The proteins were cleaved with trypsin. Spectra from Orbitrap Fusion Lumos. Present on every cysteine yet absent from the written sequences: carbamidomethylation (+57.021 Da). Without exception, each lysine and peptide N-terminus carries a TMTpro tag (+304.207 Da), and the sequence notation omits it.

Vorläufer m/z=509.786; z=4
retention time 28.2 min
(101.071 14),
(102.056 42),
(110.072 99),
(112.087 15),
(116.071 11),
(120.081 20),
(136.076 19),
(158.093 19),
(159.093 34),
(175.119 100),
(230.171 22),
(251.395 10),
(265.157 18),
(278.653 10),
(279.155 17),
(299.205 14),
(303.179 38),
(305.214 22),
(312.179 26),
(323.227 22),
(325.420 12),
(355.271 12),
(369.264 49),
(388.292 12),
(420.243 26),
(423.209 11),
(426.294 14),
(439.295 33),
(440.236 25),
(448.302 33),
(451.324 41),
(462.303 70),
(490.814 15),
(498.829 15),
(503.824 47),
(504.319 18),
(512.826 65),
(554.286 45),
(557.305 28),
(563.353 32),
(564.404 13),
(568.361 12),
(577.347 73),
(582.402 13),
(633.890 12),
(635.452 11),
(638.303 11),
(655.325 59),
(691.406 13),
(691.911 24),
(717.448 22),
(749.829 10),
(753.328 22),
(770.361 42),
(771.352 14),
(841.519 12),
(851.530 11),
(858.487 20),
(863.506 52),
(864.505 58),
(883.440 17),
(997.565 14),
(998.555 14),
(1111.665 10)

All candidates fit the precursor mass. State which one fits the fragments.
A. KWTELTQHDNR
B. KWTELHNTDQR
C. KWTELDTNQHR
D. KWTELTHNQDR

Selected: C, KWTELDTNQHR.

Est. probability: 99%
Matched peaks:
immonium Q 101.071
immonium E 102.056
immonium H 110.072
immonium R-NH3 112.087
y1-NH3 158.093
immonium W 159.093
y1 175.119
intact tag 305.214
y2 312.179
b1²⁺ 369.264
y3-NH3 423.209
y3 440.236
b2²⁺ 462.303
b3-H2O²⁺ 503.824
b3-NH3²⁺ 504.319
b3²⁺ 512.826
y4 554.286
b4²⁺ 577.347
b5²⁺ 633.890
y5-NH3 638.303
y5 655.325
b6²⁺ 691.406
y6-NH3 753.328
y6 770.361
y7 883.440